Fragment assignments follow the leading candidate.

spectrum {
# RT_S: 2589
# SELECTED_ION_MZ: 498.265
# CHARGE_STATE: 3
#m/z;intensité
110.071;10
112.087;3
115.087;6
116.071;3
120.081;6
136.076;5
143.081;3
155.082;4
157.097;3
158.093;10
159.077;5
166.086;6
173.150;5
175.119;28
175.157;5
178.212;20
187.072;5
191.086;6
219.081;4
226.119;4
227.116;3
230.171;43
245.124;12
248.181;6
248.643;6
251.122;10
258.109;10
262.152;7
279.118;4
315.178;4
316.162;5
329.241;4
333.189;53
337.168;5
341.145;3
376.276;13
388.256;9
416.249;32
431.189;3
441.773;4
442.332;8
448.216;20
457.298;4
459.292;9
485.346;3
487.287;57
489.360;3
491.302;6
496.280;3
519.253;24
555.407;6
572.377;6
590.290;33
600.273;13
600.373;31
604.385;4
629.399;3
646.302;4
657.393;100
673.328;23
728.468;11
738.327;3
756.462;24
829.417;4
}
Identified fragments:
- 175.119: y1
- 262.152: y2
- 333.189: y3
- 448.216: y4
- 519.253: y5
- 590.290: y6
- 416.249: b1
- 487.287: b2
- 600.373: b3
- 657.393: b4
- 756.462: b5
- 158.093: y1-NH3
- 245.124: y2-NH3
- 315.178: y3-H2O
- 316.162: y3-NH3
- 431.189: y4-NH3
- 251.122: y5-H2O++
- 673.328: y7-CH4SO
- 829.417: y9-CH4SO
- 388.256: a1
- 459.292: a2
- 572.377: a3
- 629.399: a4
- 728.468: a5
- 115.087: AA-CO internal
- 143.081: AA internal
- 157.097: GV internal
- 159.077: AS internal
- 187.072: AD internal
- 191.086: M(+15.99)A-CO internal
- 219.081: M(+15.99)A internal
- 258.109: AAD internal
- 112.087: immonium R-NH3
- 230.171: cleaved tag
Sequence: (+229.16)-WALGVM(+15.99)AADASR (99%)
Modifications: a TMT 6/10/11-plex tag on the N-terminus and oxidation on M6
Molecular formula: C62[13C]4H106N17[15N]O19S
Calculated mass: 1491.7707 Da
Explained intensity: 78%
Bond coverage: 11 of 11
Species: Mus musculus

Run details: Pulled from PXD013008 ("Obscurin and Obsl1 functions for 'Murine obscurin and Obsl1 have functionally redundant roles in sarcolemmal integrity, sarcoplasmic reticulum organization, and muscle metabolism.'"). Derived from Mus musculus. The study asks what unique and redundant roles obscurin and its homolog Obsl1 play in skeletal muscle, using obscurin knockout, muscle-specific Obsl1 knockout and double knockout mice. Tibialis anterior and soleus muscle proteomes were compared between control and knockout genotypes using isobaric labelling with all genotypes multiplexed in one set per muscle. The sample: run type: fraction series; material: soleus muscle. Peptides were generated by digestion with trypsin. Fragmentation: HCD; instrument: LTQ Orbitrap Elite.